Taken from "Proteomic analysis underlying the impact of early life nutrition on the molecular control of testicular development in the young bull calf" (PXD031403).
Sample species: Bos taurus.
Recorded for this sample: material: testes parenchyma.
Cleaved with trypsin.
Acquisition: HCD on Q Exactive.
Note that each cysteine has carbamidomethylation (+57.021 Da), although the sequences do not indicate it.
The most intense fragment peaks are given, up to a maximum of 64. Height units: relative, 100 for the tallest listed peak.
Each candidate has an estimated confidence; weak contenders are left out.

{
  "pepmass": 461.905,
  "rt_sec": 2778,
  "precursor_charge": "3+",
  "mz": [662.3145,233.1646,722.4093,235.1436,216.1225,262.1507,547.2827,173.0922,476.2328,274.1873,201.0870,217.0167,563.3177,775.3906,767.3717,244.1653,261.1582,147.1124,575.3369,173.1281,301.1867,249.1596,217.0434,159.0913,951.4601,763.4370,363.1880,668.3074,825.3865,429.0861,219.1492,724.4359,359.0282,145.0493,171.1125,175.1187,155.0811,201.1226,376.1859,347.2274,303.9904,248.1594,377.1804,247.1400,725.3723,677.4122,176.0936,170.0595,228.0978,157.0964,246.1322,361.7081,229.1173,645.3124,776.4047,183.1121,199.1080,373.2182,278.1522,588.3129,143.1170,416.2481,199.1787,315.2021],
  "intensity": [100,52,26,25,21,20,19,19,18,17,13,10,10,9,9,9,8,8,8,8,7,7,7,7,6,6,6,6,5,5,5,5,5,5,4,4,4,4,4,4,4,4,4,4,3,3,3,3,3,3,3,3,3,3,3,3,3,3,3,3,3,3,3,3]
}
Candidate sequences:
- VYGIPEHADNLR: low
Observed mass: 1382.693 Da
Annotated peaks:
175.1187	y1
235.1436	a2
363.1880	y6++
476.2328	y8++
588.3129	y5
725.3723	y6
951.4601	y8